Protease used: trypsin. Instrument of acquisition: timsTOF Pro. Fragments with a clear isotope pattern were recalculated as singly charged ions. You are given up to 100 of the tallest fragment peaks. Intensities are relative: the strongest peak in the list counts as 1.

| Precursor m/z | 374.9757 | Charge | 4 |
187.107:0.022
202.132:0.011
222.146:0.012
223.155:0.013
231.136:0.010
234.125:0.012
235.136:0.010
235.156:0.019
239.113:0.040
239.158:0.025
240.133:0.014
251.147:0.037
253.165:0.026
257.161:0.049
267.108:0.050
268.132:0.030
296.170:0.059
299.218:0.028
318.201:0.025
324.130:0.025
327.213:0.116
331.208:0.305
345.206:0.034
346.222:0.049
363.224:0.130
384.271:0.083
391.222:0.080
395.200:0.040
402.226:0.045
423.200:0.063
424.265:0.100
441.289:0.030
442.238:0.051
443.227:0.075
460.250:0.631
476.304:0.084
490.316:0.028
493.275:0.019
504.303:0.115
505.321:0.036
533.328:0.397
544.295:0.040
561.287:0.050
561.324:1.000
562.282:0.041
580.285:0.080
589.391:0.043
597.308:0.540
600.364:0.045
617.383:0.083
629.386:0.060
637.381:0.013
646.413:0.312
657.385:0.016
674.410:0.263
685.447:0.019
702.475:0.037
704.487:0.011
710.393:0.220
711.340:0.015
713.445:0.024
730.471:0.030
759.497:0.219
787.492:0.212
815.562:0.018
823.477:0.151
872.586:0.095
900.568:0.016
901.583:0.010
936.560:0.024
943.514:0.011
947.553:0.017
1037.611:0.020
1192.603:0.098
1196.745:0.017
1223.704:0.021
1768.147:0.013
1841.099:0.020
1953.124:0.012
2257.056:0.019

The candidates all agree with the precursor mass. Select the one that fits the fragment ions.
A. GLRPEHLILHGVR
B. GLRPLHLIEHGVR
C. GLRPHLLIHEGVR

Best fit: C
Matched fragment ions of the b and y series: 5 for A, 10 for B and 13 for C.

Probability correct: 99%
Identified fragments:
int HE-CO 239.11
y2-NH3 257.16
int HE 267.11
a3 299.22
int HEG 324.13
b3 327.21
y3 331.21
int RPH 391.22
int HEGV 423.20
b4 424.27
y4-H2O 442.24
y4-NH3 443.23
y4 460.25
int LIHE 493.28
int LRPH 504.30
a5 533.33
b5-NH3 544.30
b5 561.32
y5-NH3 580.29
y5 597.31
a6 646.41
b6-NH3 657.39
b6 674.41
y6 710.39
a7 759.50
b7 787.49
y7 823.48
a8 872.59
b8 900.57
y8 936.56
b11 1223.70